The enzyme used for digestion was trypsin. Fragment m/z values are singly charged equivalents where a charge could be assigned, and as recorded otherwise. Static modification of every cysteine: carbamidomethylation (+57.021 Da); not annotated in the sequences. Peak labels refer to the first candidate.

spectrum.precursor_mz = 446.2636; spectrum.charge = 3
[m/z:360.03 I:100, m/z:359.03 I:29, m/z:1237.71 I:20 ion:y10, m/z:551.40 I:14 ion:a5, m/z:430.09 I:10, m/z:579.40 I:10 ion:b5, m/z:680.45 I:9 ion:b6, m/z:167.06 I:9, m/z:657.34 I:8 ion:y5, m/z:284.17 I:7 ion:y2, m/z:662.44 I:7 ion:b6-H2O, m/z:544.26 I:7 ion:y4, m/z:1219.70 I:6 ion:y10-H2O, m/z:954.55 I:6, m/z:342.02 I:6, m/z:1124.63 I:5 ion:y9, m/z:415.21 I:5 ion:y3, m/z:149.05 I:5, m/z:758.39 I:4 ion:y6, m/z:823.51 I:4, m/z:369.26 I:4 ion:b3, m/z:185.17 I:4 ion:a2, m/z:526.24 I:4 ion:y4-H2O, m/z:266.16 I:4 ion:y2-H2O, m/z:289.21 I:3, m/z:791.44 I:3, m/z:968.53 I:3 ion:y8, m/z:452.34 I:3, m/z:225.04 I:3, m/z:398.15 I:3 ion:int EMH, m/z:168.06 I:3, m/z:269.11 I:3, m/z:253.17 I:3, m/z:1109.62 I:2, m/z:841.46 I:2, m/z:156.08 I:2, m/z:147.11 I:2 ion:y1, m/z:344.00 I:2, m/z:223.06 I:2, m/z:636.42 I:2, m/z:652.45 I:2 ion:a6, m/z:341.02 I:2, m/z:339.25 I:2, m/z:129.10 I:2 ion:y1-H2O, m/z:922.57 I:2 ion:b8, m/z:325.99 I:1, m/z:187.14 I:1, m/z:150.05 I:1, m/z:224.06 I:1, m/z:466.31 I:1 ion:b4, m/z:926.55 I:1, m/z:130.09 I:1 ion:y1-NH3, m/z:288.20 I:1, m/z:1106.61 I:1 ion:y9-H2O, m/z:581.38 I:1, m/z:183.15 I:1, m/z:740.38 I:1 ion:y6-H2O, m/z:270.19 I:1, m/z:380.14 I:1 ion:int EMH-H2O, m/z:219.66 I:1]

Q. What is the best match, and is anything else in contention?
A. VLRPITLEMHK
Match probability: 99%
Alternatives: nothing close

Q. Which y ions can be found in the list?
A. y1, y2, y3, y4, y5, y6, y8, y9 and y10.

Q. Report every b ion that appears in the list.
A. b3, b4, b5, b6 and b8.

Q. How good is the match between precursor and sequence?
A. The calculated m/z is 446.2638, so the error is -0.5 ppm.

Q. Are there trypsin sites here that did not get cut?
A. No missed cleavages.